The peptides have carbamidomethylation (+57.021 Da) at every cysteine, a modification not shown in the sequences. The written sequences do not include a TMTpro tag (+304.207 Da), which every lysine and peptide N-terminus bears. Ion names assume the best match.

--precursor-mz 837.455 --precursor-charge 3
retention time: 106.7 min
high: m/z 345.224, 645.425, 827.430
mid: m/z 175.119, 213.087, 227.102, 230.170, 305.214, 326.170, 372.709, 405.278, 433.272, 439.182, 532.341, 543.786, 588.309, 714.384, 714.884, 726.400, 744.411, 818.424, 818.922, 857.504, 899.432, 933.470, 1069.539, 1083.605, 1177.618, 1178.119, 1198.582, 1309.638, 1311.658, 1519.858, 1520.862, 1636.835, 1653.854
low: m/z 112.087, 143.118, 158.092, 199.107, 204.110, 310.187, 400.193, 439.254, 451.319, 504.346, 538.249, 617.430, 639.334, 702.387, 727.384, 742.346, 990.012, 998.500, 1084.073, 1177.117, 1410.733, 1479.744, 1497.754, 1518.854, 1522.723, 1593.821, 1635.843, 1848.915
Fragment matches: {"175.119": "y1", "345.224": "y3", "588.309": "y5", "744.411": "y6", "372.709": "y6++", "543.786": "y10++", "714.384": "y13++", "1653.854": "y15", "827.430": "y15++", "933.470": "y17++", "990.012": "y18++", "433.272": "b1", "532.341": "b2", "645.425": "b3", "857.504": "b5", "1083.605": "b7", "158.092": "y1-NH3", "726.400": "y6-H2O", "727.384": "y6-NH3", "899.432": "y8-NH3", "998.500": "y9-NH3", "1069.539": "y10-NH3", "1198.582": "y11-NH3", "1311.658": "y12-NH3", "1410.733": "y13-NH3", "1635.843": "y15-H2O", "1636.835": "y15-NH3", "818.424": "y15-H2O++", "818.922": "y15-NH3++", "1848.915": "y17-NH3", "405.278": "a1", "504.346": "a2", "617.430": "a3", "199.107": "internal PE-CO", "213.087": "internal PD", "227.102": "internal PE", "326.170": "internal LPD", "400.193": "internal DRQ", "439.182": "internal PDPE", "439.254": "internal PEVL", "538.249": "internal PDPEV", "639.334": "internal PEVLEA", "112.087": "imm(R-NH3)", "305.214": "whole tag", "714.884": "y13++ isotope"}
Likeliest peptide: QVLPDPEVLEAVGDRQDGLR
Estimated confidence: confident, 99%
Not ruled out: n/a
PTMs: only the fixed ones; Elemental formula: C102[13C]7H181N29[15N]2O36; Explained intensity: 83%; Bond coverage: 10 of 19; From protein: Pre-B-cell leukemia transcription factor-interacting protein 1 (PBXIP1, Q96AQ6); Protein positions: 231-250; Measured neutral mass: 2509.343 Da

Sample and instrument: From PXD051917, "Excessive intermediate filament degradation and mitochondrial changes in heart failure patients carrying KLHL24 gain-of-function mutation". Sampled organism(s): Homo sapiens. Protein digestion was performed with trypsin. Precursors were fragmented using HCD; instrument: Orbitrap Exploris 480.